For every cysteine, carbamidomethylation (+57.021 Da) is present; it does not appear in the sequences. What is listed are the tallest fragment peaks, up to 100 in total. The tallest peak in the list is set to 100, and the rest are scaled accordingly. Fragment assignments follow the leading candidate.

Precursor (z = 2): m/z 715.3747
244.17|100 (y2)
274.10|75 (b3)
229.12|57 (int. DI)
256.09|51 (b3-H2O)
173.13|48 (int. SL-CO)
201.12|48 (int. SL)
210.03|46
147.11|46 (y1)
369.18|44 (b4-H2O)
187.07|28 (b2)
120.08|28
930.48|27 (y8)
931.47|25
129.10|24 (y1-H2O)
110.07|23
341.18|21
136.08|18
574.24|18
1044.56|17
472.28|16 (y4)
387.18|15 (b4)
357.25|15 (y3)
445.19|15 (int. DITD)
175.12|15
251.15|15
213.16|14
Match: ADSLLEDITDIPK - 99%
Chemical formula: C62H104N14O24
Theoretical neutral mass: 1428.7348 Da
Precursor mass error: +0.0 ppm
Share of listed intensity explained: 72%
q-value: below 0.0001
Neutral mass: 1428.735 Da
Order not fixed by the main ion series: A1-D2, E6-T9

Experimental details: Taxonomy: Homo sapiens. Sample details: strain: U2OS; material: cells. Proteolysis was carried out with trypsin. Run on Q Exactive.